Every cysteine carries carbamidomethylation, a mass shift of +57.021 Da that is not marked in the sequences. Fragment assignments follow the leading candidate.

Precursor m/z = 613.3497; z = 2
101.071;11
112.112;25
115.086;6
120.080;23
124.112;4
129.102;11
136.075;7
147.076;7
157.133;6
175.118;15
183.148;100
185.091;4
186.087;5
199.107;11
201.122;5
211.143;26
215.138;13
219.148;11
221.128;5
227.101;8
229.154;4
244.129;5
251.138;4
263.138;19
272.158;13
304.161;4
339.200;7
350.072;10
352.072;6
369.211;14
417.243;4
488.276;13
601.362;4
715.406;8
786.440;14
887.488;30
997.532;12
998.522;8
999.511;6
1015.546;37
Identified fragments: a2 at 183.148; y9 at 1015.546; y8 at 887.488; b2 at 211.143; y1 at 175.118; y7 at 786.440; y4 at 488.276; y9-H2O at 997.532; imm. Q at 101.071; y6 at 715.406; y9-NH3 at 998.522; b3 at 339.200; int AN at 186.087; y5 at 601.362; y2 at 304.161; y3 at 417.243
Top candidate: [Delta:H(2)C(2)]-AIQTANLALER
Conf.: 0.70
Other candidates: something unlisted (prob. 0.30)
Precursor neutral mass: 1224.685 Da

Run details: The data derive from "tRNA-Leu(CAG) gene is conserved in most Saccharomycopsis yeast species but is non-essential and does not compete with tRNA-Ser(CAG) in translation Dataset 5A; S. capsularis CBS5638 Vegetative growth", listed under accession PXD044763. The analysed material came from Saccharomycopsis capsularis. Recorded for this sample: strain: CBS5638; material: cells; time: 3 days (vegetative growth); medium: YPD agar. Digested with trypsin. The instrument in this experiment was Q Exactive. The software merged each recognised isotope cluster into one peak at charge 1.